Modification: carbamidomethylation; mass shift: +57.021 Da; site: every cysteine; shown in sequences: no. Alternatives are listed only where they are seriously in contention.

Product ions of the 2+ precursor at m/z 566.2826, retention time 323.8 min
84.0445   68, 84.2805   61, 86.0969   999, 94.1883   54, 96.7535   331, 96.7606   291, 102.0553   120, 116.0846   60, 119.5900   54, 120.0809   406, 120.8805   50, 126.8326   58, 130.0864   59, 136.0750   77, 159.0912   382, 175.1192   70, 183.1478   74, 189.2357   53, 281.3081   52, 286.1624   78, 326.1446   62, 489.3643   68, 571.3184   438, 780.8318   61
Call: TSGDLSKHMR
How sure: 0.60
Competing matches: something else 0.40
Neutral mass: 1130.551 Da
Matched peaks: L/I immonium at 86.0969, y1 at 175.1192, y4 at 571.3184

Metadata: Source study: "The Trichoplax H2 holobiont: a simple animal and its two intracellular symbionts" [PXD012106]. In terms of species, the sample is from Trichoplax sp. H2. Metaproteomics of whole Trichoplax H2 animals hosting two intracellular bacterial symbionts. Pooled samples of 10 or 30 individuals were analysed to characterise symbiont physiology. No experimental contrast between conditions is designed. Sample conditions: material: whole animals. Cleavage enzyme: trypsin. MS2 spectra: HCD, acquired on Q Exactive.